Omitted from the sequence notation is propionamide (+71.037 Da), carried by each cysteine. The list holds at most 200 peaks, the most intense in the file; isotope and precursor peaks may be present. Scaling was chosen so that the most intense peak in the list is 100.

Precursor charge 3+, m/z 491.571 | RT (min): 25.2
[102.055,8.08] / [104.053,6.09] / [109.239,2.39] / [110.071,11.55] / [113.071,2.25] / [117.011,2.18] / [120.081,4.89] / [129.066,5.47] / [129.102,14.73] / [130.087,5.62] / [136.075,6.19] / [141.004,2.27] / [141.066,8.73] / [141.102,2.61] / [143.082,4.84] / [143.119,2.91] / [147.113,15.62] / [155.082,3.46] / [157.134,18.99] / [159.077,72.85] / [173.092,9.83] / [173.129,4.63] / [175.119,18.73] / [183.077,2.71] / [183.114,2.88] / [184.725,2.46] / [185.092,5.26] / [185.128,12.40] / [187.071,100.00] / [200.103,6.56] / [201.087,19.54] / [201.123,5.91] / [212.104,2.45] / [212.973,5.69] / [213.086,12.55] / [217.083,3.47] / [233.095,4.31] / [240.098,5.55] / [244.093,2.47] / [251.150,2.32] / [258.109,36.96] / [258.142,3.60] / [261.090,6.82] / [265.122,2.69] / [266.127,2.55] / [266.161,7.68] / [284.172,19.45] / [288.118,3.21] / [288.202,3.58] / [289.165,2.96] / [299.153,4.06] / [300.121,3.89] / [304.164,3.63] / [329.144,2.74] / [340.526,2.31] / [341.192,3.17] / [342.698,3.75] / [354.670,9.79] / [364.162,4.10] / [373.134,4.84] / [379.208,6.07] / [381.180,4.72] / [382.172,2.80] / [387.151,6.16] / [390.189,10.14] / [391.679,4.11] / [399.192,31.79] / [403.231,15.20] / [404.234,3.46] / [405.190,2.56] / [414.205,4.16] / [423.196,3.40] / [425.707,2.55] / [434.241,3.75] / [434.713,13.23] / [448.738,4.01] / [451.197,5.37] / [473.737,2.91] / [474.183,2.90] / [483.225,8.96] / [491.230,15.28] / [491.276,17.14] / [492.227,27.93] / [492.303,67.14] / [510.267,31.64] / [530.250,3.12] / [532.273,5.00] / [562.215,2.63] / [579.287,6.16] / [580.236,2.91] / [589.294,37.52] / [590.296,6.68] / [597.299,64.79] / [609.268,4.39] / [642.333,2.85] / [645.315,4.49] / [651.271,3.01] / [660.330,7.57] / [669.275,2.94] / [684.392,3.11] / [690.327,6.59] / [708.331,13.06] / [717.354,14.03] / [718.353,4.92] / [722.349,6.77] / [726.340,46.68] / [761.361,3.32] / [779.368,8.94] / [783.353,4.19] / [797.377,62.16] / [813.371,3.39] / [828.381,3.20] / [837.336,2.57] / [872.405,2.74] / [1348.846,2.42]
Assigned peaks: 175.12 y1; 304.16 y2; 403.23 y3; 532.27 y4; 589.29 y5; 660.33 y6; 717.35 y7; 609.27 y11++; 185.13 b2; 813.37 b8; 828.38 y8-NH3; 414.21 y8-H2O++; 157.13 a2; 102.06 E immonium; 404.23 y3 isotope; 590.30 y5 isotope; 718.35 y7 isotope
Best match: ALAQEDQGAGEVER, probable
PTMs: none
Formula: C59H97N19O25
Share of listed intensity explained: 14%
Bond coverage: 9 of 13
Protein match: Spectrin beta chain (SPTBN2, A0AAA9TLS4)
Residues: 1476-1489
Residues whose order the peaks leave open: A1-L2, Q4-Q7

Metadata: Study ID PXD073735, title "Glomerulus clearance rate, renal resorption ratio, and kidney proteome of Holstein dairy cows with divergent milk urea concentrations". Species sampled: Bos taurus. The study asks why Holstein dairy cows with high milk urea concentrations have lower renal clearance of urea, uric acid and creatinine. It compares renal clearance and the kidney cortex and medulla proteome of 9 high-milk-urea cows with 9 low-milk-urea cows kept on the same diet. Conditions of this sample: strain: German Holstein; material: kidney cortex and medulla; medium: total mixed ration, 15% crude protein. The enzyme used for digestion was trypsin. Measurements were performed with Q Exactive HF as the instrument.